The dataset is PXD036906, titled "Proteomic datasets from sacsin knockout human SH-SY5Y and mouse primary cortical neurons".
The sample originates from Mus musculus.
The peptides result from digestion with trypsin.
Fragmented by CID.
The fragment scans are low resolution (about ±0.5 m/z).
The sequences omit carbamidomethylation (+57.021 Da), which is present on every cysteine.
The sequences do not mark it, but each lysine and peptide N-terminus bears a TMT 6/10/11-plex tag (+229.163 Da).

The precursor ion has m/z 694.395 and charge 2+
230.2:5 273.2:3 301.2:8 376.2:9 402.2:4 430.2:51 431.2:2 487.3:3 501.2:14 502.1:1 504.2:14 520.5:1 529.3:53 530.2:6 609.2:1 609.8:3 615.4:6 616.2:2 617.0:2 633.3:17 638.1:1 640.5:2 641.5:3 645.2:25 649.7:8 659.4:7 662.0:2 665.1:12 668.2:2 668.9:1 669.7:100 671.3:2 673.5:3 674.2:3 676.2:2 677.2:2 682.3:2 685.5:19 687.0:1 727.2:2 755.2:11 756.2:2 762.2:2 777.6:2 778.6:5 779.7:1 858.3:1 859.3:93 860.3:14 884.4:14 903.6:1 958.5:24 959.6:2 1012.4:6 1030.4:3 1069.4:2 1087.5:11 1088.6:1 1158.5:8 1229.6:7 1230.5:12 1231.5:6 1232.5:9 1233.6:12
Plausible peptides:
* AEVPEEQK	99%
Modifications: only the fixed ones
Molecular formula: C55[13C]8H104N12[15N]2O20
Explained intensity: 60%
Cleavages seen: 6 of 7
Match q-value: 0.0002
Protein's organism: Mus musculus
Measured neutral mass: 1386.775 Da
Residues the ladder does not order: P4-E5
Peak annotations: 273.2 a1+, 301.2 b1+, 376.2 y1+, 402.2 a2+, 430.2 b2+, 431.2 b2+ 13C, 487.3 y2-NH3+, 501.2 a3+, 504.2 y2+, 529.3 b3+, 530.2 b3+ 13C, 615.4 y3-H2O+, 616.2 y3-H2O+ 13C, 633.3 y3+, 685.5 precursor-H2O++, 755.2 b5+, 756.2 b5+ 13C, 859.3 y5+, 860.3 y5+ 13C, 884.4 b6+, 958.5 y6+, 959.6 y6+ 13C, 1012.4 b7+, 1087.5 y7+, 1088.6 y7+ 13C